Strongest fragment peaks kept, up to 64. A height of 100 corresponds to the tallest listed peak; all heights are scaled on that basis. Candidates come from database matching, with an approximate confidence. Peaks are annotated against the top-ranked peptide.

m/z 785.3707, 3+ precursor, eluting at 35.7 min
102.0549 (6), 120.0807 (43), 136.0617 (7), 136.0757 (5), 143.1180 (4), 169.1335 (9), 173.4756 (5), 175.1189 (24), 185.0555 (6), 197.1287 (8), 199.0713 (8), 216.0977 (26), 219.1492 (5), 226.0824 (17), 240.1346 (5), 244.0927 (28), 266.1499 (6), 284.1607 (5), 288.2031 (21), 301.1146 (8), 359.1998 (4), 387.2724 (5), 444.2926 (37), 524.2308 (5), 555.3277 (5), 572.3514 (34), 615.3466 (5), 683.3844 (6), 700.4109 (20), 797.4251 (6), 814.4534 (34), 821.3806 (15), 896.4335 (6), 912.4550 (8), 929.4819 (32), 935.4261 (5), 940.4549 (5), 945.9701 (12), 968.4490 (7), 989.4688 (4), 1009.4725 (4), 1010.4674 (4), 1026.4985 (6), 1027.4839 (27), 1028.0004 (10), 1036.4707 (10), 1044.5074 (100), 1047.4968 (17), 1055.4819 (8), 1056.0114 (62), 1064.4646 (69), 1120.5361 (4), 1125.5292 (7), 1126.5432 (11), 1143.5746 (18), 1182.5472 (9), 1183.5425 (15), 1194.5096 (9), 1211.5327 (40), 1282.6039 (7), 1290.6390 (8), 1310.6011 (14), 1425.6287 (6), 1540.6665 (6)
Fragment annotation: y_1 175.1189, y_2 288.2031, y_3 387.2724, y_4 444.2926, y_5 572.3514, y_6 700.4109, y_7 814.4534, y_8 929.4819, y_9 1044.5074, y_10 1143.5746, y_11 1290.6390, y_15 2+ 896.4335, y_16 2+ 945.9701, y_18 2+ 1056.0114, y_19 2+ 1120.5361, b_2 244.0927, b_3 301.1146, b_8 935.4261, b_9 1064.4646, b_10 1211.5327, b_11 1310.6011, b_12 1425.6287, b_13 1540.6665, y_5-NH3 555.3277, y_6-NH3 683.3844, y_7-NH3 797.4251, y_8-NH3 912.4550, y_9-H2O 1026.4985, y_10-NH3 1126.5432, y_18-NH3 2+ 1047.4968, b_2-H2O 226.0824, b_10-NH3 1194.5096, a_2 216.0977, a_9 1036.4707, a_10 1183.5425, a_11 1282.6039, Imm-E 102.0549, Imm-F 120.0807, Imm-Y 136.0757
Putative IDs: {"NEGYVRDTEFVDDNQQGVIR": "high, 99%"}
PTMs: none
Chemical formula: C99H152N30O37
Calculated monoisotopic mass: 2353.0935 Da
Mass error: -1.4 ppm
Measured neutral mass: 2353.090 Da
Residues the ladder does not order: R6-T8

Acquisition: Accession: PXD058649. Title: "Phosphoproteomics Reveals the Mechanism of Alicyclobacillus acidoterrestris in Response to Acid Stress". Organism(s): Alicyclobacillus acidoterrestris. Experimental condition: material: cells; medium: AAM medium. Proteins were proteolysed with trypsin. Fragmentation by HCD; spectra measured on Q Exactive HF.